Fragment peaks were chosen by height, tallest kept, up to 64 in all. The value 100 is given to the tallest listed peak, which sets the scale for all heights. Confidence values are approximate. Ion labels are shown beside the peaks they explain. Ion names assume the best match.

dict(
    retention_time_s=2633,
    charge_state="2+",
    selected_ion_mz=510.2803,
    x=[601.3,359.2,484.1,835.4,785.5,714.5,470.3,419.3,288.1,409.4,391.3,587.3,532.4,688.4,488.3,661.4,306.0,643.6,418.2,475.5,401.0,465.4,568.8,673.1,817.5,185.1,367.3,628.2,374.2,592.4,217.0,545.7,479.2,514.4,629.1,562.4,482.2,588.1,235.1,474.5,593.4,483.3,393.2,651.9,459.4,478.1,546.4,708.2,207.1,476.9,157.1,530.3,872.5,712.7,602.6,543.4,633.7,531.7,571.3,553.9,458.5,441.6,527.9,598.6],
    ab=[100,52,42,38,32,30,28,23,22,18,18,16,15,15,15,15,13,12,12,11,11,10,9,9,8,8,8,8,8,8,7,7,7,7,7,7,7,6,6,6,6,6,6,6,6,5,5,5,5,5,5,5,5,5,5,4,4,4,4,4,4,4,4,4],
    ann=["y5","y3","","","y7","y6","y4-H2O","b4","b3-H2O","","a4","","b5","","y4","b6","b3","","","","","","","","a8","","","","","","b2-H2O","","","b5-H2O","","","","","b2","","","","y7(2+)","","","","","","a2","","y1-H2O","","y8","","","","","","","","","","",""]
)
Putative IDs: {"FSALLEPSR": "99%"}
Mods: none | Formula: C46H74N12O14 | Theoretical neutral mass: 1018.5447 Da | Precursor error: +1.3 ppm | Intensity explained: 52% | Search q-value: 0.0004 | Observed mass: 1018.546 Da

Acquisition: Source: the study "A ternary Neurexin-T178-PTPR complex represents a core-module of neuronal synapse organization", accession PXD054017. Species in the dataset: Mus musculus and Rattus norvegicus. Sample conditions: material: brain membrane fraction; treatment: affinity purification with anti-RTN4R; method: Orbitrap Elite, CID top10. Proteins were subjected to digestion with trypsin. Expect fragment mass errors of up to 0.5 m/z.